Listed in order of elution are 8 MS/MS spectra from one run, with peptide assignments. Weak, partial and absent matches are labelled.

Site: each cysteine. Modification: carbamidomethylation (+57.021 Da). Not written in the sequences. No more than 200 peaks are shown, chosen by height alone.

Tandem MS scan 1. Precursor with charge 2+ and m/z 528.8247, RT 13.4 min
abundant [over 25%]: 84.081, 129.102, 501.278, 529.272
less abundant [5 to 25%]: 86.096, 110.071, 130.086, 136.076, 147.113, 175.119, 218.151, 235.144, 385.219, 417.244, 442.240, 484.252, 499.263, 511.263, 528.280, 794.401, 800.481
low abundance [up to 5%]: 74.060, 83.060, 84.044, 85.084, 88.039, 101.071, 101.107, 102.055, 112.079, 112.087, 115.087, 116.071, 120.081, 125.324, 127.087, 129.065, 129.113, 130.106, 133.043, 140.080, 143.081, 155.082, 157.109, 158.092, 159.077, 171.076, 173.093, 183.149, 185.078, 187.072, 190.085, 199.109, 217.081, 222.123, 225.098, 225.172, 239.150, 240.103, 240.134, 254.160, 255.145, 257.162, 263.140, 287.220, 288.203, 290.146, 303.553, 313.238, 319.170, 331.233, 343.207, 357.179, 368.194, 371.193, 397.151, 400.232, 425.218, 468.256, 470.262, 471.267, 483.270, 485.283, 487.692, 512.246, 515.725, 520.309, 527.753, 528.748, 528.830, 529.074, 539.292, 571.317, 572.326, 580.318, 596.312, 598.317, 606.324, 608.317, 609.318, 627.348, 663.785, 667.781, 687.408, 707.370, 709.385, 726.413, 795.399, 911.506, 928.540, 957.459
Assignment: KQLEQVIAK
Chance of being right: 0.95
Cleavages seen: 7 of 8
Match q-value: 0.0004
Measured neutral mass: 1055.635 Da
Peptide ends: one end was not made by the enzyme
Ion assignments:
- 147.113: y1
- 218.151: y2
- 331.233: y3
- 687.408: y6
- 800.481: y7
- 928.540: y8
- 257.162: b2
- 627.348: b5
- 726.413: b6
- 129.102: y1-H2O
- 130.086: y1-NH3
- 911.506: y8-NH3
- 239.150: b2-H2O
- 240.134: b2-NH3
- 709.385: b6-NH3
- 101.107: a1
- 520.309: p-NH3++
- 84.044: immonium E-H2O
- 84.081: immonium K-NH3
- 86.096: immonium L/I
- 101.071: immonium Q
- 102.055: immonium E
- 85.084: immonium K-NH3 isotope
- 130.106: y1-H2O isotope

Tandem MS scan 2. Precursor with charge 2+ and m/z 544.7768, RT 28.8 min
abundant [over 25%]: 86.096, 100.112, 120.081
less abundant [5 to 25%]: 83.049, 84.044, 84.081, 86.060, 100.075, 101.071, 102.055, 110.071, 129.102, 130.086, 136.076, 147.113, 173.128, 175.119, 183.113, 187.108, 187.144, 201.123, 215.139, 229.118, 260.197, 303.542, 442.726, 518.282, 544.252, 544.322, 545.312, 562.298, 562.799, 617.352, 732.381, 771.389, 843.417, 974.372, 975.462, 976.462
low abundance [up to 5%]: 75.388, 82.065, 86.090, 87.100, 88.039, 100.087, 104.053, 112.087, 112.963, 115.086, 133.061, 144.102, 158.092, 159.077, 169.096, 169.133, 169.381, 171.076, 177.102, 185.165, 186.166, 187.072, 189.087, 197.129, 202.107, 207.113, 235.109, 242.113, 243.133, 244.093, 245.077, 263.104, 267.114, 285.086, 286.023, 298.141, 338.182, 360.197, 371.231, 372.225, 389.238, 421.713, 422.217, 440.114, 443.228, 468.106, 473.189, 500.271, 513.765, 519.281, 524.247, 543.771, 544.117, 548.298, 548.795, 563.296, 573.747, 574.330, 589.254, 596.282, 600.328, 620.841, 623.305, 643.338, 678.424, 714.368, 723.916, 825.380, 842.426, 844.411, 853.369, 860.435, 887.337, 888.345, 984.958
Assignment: IDQN[Deamidated]VEELK
Chance of being right: 0.98
Cleavages seen: 8 of 8
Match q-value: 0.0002
Measured neutral mass: 1087.539 Da
Ion assignments:
- 147.113: y1
- 260.197: y2
- 389.238: y3
- 518.282: y4
- 617.352: y5
- 732.381: y6
- 860.435: y7
- 975.462: y8
- 229.118: b2
- 129.102: y1-H2O
- 130.086: y1-NH3
- 371.231: y3-H2O
- 500.271: y4-H2O
- 600.328: y5-NH3
- 714.368: y6-H2O
- 842.426: y7-H2O
- 421.713: y7-H2O++
- 201.123: a2
- 473.189: internal-N[Deamidated]VEE
- 84.044: immonium E-H2O
- 84.081: immonium K-NH3
- 86.096: immonium L/I
- 88.039: immonium D
- 101.071: immonium Q
- 102.055: immonium E
- 87.100: immonium L/I isotope
- 422.217: y7-H2O++ isotope
- 519.281: y4 isotope
- 976.462: y8 isotope

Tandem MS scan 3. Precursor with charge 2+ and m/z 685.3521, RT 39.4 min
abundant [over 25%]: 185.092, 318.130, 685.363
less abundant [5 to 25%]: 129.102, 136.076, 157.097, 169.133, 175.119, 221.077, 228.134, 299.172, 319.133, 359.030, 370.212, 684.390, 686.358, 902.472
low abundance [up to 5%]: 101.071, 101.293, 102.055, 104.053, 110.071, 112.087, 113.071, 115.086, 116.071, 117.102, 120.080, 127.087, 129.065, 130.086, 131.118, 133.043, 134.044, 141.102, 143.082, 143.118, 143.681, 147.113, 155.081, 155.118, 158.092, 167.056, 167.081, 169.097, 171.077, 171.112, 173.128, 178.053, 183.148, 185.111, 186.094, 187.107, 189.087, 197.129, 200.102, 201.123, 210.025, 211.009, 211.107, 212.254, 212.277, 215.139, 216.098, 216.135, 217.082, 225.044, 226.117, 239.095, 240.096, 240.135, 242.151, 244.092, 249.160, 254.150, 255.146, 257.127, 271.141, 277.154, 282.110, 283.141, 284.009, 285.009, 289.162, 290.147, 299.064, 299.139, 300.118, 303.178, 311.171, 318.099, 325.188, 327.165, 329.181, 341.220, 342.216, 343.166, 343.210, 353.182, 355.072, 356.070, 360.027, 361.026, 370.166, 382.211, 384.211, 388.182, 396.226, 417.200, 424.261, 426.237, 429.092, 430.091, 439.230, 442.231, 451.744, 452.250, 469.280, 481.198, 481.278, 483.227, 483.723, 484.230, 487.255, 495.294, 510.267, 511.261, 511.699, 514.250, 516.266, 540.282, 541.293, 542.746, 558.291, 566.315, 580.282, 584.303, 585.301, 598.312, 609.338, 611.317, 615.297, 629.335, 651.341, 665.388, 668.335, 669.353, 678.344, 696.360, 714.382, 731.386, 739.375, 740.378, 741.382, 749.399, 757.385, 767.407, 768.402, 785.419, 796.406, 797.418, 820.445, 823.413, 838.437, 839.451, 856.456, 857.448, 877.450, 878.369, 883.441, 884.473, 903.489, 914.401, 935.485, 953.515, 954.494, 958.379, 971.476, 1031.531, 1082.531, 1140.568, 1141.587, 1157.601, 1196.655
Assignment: VQAAVGTSAAPVPSD
Chance of being right: 0.99
Cleavages seen: 11 of 14
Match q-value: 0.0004
Measured neutral mass: 1368.690 Da
Peptide ends: one end was not made by the enzyme
Ion assignments:
- 134.044: y1
- 221.077: y2
- 318.130: y3
- 417.200: y4
- 514.250: y5
- 228.134: b2
- 299.172: b3
- 370.212: b4
- 469.280: b5
- 714.382: b8
- 785.419: b9
- 856.456: b10
- 953.515: b11
- 300.118: y3-H2O
- 211.107: b2-NH3
- 353.182: b4-NH3
- 609.338: b7-H2O
- 696.360: b8-H2O
- 767.407: b9-H2O
- 838.437: b10-H2O
- 935.485: b11-H2O
- 342.216: a4
- 115.086: internal-AA-CO
- 129.102: internal-VG-CO
- 141.102: internal-AP-CO
- 143.082: internal-AA
- 143.118: internal-AV-CO
- 157.097: internal-VG
- 167.081: internal-PS-H2O
- 169.097: internal-AP
- 169.133: internal-PV-CO
- 171.077: internal-TS-H2O
- 171.112: internal-AV
- 185.092: internal-PS
- 189.087: internal-TS
- 197.129: internal-PV
- 200.102: internal-QA
- 240.135: internal-AAP
- 242.151: internal-AAV
- 271.141: internal-QAA
- 327.165: internal-SAAP
- 329.181: internal-AVGT
- 101.071: immonium Q
- 186.094: internal-PS isotope
- 319.133: y3 isotope

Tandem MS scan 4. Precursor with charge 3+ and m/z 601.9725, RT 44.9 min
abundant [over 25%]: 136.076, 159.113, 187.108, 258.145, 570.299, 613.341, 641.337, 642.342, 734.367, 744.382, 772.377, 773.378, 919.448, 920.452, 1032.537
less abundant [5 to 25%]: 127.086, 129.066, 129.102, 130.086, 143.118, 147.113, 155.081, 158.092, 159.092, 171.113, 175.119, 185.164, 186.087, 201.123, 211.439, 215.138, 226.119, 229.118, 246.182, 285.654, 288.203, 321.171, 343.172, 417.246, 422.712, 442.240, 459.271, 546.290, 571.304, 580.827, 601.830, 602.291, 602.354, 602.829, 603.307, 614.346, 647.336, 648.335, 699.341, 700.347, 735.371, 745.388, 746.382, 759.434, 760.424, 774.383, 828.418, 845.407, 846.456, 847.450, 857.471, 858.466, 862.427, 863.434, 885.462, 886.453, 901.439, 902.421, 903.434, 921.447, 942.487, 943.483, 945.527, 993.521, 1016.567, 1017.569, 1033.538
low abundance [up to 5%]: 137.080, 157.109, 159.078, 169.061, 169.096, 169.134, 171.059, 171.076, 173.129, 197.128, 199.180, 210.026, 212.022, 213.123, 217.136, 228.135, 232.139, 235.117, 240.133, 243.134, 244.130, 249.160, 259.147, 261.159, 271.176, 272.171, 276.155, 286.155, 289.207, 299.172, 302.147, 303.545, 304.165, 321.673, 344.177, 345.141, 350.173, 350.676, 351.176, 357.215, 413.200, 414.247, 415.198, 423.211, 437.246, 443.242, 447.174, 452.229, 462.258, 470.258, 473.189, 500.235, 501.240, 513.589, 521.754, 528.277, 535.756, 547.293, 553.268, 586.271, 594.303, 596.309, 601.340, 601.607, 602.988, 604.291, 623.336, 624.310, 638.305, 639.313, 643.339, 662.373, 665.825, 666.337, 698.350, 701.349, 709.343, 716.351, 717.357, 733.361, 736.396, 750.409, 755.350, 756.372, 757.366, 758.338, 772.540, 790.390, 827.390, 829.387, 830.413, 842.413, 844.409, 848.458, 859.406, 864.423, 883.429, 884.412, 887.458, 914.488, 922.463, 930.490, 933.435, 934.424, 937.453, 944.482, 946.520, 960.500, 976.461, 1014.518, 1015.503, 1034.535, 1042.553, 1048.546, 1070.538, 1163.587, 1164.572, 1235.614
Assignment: RGEVQAMLGQSTEELR
Chance of being right: 0.99
Cleavages seen: 13 of 15
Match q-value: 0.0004
Measured neutral mass: 1802.896 Da
Peptide ends: one end was not made by the enzyme
Ion assignments:
- 175.119: y1
- 288.203: y2
- 417.246: y3
- 546.290: y4
- 647.336: y5
- 734.367: y6
- 862.427: y7
- 919.448: y8
- 1032.537: y9
- 343.172: b3
- 442.240: b4
- 570.299: b5
- 285.654: b5++
- 641.337: b6
- 321.171: b6++
- 772.377: b7
- 885.462: b8
- 942.487: b9
- 1070.538: b10
- 157.109: y1-H2O
- 158.092: y1-NH3
- 271.176: y2-NH3
- 528.277: y4-H2O
- 716.351: y6-H2O
- 844.409: y7-H2O
- 845.407: y7-NH3
- 422.712: y7-H2O++
- 901.439: y8-H2O
- 902.421: y8-NH3
- 1014.518: y9-H2O
- 1015.503: y9-NH3
- 553.268: b5-NH3
- 624.310: b6-NH3
- 755.350: b7-NH3
- 414.247: a4
- 613.341: a6
- 744.382: a7
- 857.471: a8
- 914.488: a9
- 1042.553: a10
- 143.118: internal-LG-CO
- 171.113: internal-LG
- 186.087: internal-GQ
- 201.123: internal-EV-CO
- 215.138: internal-EL-CO
- 228.135: internal-VQ
- 229.118: internal-EV
- 243.134: internal-EL
- 299.172: internal-VQA
- 447.174: internal-STEE
- 286.155: b5++ isotope
- 289.207: y2 isotope
- 321.673: b6++ isotope
- 344.177: b3 isotope
- 423.211: y7-H2O++ isotope
- 443.242: b4 isotope
- 547.293: y4 isotope
- 571.304: b5 isotope
- 614.346: a6 isotope
- 642.342: b6 isotope
- 648.335: y5 isotope
- 717.357: y6-H2O isotope
- 735.371: y6 isotope
- 745.388: a7 isotope
- 773.378: b7 isotope
- 774.383: b7 2nd isotope
- 863.434: y7 isotope
- 920.452: y8 isotope
- 921.447: y8 2nd isotope
- 943.483: b9 isotope
- 944.482: b9 2nd isotope
- 1033.538: y9 isotope
- 1034.535: y9 2nd isotope

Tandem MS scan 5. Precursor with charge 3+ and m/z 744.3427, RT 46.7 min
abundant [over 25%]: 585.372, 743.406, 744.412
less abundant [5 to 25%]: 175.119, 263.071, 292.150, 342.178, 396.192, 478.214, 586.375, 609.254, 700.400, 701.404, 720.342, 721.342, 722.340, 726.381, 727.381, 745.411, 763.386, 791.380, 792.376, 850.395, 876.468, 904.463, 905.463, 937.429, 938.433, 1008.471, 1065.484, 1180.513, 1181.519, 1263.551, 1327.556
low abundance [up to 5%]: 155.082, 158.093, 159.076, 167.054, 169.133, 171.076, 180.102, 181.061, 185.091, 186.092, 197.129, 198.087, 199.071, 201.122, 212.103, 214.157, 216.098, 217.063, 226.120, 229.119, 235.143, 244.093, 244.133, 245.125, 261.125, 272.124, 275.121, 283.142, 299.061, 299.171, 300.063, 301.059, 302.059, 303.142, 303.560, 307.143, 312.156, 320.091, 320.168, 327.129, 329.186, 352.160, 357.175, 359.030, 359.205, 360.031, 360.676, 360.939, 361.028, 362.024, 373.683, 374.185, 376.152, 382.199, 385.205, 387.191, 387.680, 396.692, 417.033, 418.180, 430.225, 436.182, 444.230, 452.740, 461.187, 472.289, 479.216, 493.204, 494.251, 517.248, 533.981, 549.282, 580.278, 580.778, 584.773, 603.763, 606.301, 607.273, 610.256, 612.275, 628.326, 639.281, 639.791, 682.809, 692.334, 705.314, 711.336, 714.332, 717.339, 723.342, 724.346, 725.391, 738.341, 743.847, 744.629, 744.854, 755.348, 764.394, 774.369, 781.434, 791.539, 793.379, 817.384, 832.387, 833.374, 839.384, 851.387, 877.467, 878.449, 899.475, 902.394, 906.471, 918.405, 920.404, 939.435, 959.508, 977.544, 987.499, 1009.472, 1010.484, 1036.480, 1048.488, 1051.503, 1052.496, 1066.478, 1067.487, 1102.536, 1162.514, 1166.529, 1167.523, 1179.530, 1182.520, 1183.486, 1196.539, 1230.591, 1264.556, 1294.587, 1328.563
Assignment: YRGTAGNALM[Oxidation]DGASQLMGEN[Deamidated]R as its M+2 isotope
Chance of being right: 0.85
Cleavages seen: 12 of 20
Measured neutral mass: 2230.006 Da (M+2 peak)
Ion assignments:
- 175.119: y1
- 320.168: b2
- 549.282: b5
- 606.301: b6
- 720.342: b7
- 360.676: b7++
- 791.380: b8
- 396.192: b8++
- 904.463: b9
- 452.740: b9++
- 1051.503: b10
- 1166.529: b11
- 612.275: b12++
- 1294.587: b13
- 755.348: b15++
- 158.093: y1-NH3
- 918.405: y8-NH3
- 303.142: b2-NH3
- 352.160: b7-NH3++
- 387.191: b8-H2O++
- 387.680: b8-NH3++
- 444.230: b9-NH3++
- 987.499: b10-CH4SO
- 517.248: b10-H2O++
- 1102.536: b11-CH4SO
- 603.763: b12-NH3++
- 1230.591: b13-CH4SO
- 639.281: b13-NH3++
- 682.809: b14-NH3++
- 763.386: a8
- 876.468: a9
- 722.340: p-CH4SO+++
- 198.087: internal-GAS-H2O
- 216.098: internal-GAS
- 244.093: internal-DGA
- 299.171: internal-NAL
- 320.091: internal-M[Oxidation]DG
- 376.152: internal-LM[Oxidation]D
- 396.692: b8++ isotope
- 721.342: b7 isotope
- 764.394: a8 isotope
- 792.376: b8 isotope
- 793.379: b8 2nd isotope
- 877.467: a9 isotope
- 905.463: b9 isotope
- 906.471: b9 2nd isotope
- 1167.523: b11 isotope

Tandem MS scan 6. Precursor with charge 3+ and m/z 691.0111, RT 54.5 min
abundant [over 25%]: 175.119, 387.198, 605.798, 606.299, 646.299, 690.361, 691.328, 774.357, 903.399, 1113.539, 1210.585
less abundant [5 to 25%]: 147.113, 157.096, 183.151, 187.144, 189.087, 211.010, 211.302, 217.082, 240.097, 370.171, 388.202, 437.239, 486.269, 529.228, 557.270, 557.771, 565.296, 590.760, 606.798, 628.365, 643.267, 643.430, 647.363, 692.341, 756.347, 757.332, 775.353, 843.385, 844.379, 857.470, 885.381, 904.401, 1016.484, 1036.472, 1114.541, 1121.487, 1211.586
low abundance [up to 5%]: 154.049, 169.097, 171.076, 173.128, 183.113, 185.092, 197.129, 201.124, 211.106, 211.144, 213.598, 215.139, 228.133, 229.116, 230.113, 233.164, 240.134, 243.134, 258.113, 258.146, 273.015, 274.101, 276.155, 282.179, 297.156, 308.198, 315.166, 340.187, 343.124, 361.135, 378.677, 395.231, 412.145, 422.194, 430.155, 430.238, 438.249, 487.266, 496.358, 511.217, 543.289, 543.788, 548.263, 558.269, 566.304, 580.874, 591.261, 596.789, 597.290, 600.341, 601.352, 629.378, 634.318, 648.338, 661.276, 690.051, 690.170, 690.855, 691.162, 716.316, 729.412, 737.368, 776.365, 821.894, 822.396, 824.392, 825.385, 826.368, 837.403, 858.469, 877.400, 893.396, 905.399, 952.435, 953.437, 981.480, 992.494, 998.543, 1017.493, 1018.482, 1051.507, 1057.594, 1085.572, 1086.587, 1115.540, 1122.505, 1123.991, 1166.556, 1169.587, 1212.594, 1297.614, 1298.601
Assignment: no reliable match
Measured neutral mass: 2070.011 Da

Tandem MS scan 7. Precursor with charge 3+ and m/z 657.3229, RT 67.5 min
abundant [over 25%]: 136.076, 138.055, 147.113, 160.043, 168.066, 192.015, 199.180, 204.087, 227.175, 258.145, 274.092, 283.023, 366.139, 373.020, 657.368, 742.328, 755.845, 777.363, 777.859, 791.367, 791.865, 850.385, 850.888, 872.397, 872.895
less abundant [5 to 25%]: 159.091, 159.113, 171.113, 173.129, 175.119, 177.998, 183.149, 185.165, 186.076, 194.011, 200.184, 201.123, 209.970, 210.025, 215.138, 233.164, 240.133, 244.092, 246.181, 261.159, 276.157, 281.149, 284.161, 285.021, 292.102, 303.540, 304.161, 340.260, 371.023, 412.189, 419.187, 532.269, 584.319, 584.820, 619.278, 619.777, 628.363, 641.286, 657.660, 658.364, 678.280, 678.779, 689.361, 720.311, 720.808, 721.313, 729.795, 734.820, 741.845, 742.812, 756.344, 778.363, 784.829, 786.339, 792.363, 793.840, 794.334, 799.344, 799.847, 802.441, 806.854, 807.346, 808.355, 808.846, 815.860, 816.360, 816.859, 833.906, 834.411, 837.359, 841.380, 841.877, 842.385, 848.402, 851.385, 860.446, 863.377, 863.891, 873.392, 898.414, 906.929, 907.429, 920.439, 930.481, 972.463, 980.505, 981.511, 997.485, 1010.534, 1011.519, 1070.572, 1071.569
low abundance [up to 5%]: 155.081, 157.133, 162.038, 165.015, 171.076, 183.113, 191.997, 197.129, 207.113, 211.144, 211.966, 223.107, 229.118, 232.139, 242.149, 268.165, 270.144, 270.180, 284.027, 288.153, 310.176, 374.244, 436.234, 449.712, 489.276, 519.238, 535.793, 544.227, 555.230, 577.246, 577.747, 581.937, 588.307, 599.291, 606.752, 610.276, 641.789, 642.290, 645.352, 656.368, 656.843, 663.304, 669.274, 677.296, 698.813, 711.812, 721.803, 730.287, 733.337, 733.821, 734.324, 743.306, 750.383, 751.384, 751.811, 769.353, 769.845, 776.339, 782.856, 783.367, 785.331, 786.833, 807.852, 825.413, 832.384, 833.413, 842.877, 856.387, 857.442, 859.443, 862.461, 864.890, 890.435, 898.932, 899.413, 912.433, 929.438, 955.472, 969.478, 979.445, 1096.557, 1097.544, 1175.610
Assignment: LLLFSDGNSQGATPAAIEK + a calcium ion in place of two protons (+37.947 Da) (site open)
Chance of being right: 0.40
Measured neutral mass: 1968.947 Da
Ion assignments:
- 147.113: y1
- 276.157: y2
- 628.363: y6
- 698.813: y14++
- 742.328: y15++
- 815.860: y16++
- 872.397: y17++
- 581.937: y17+++
- 227.175: b2
- 340.260: b3
- 898.414: b8
- 258.145: y2-H2O
- 733.821: y15-NH3++
- 806.854: y16-H2O++
- 863.377: y17-H2O++
- 863.891: y17-NH3++
- 920.439: y18-NH3++
- 199.180: a2
- 240.133: internal-PAA
- 270.144: internal-ATP
- 374.244: internal-LLF
- 200.184: a2 isotope
- 734.324: y15-NH3++ isotope
- 816.360: y16++ isotope
- 816.859: y16++ 2nd isotope
- 872.895: y17++ isotope
- 873.392: y17++ 2nd isotope
- 899.413: b8 isotope

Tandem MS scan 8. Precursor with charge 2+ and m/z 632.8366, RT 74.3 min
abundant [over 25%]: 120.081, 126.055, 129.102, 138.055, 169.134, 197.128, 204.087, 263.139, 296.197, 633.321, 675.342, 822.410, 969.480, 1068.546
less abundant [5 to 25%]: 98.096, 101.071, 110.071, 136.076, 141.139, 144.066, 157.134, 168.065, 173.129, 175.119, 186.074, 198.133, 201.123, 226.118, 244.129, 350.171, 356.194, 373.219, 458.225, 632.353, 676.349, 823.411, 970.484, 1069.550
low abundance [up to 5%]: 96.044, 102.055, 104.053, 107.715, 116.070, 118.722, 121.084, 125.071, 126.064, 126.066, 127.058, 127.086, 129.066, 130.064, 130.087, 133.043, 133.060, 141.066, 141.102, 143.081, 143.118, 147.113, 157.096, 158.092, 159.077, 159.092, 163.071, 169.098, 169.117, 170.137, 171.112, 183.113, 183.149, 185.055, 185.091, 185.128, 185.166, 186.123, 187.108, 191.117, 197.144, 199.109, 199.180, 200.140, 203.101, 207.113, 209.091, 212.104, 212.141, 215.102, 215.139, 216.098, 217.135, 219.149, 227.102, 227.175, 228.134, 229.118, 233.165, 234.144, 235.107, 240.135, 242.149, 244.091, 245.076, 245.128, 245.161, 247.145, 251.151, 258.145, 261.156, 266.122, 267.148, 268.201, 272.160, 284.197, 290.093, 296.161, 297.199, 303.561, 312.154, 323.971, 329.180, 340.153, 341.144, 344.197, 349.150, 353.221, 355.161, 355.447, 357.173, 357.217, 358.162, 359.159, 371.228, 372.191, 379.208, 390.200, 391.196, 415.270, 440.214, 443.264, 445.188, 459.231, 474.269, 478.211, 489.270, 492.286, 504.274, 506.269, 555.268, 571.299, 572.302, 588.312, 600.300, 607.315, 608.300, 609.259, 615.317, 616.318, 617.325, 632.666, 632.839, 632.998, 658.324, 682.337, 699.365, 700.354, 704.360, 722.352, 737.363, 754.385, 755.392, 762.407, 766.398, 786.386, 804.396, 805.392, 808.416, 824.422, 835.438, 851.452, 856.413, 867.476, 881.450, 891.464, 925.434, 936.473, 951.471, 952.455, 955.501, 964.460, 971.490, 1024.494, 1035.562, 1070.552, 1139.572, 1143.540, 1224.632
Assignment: [Delta:H(2)C(2)]-VAVFFSNTPTR
Chance of being right: 0.85
Cleavages seen: 8 of 10
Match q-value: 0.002
Measured neutral mass: 1263.659 Da
Ion assignments:
- 175.119: y1
- 373.219: y3
- 474.269: y4
- 588.312: y5
- 675.342: y6
- 822.410: y7
- 969.480: y8
- 1068.546: y9
- 197.128: b2
- 296.197: b3
- 443.264: b4
- 158.092: y1-NH3
- 356.194: y3-NH3
- 804.396: y7-H2O
- 805.392: y7-NH3
- 951.471: y8-H2O
- 952.455: y8-NH3
- 98.096: a1
- 169.134: a2
- 268.201: a3
- 415.270: a4
- 632.839: p++
- 143.118: internal-AV-CO
- 171.112: internal-AV
- 199.109: internal-TP
- 207.113: internal-FS-CO
- 216.098: internal-NT
- 219.149: internal-VF-CO
- 235.107: internal-FS
- 247.145: internal-VF
- 349.150: internal-FSN
- 120.081: immonium F
- 121.084: immonium F isotope
- 170.137: a2 isotope
- 198.133: b2 isotope
- 297.199: b3 isotope
- 676.349: y6 isotope
- 823.411: y7 isotope
- 970.484: y8 isotope
- 971.490: y8 2nd isotope
- 1069.550: y9 isotope
- 1070.552: y9 2nd isotope

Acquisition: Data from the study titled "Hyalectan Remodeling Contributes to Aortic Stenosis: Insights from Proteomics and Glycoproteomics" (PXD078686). The material is from Homo sapiens. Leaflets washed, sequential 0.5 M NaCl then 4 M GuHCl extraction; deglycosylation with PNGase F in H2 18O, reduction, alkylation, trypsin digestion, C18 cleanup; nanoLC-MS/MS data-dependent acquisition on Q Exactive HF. Sample conditions: material: aortic valve leaflet; extract: 4 M guanidine hydrochloride extract (core matrisome), deglycosylated. enzyme=trypsin. Spectra from Q Exactive HF, fragmentation method HCD.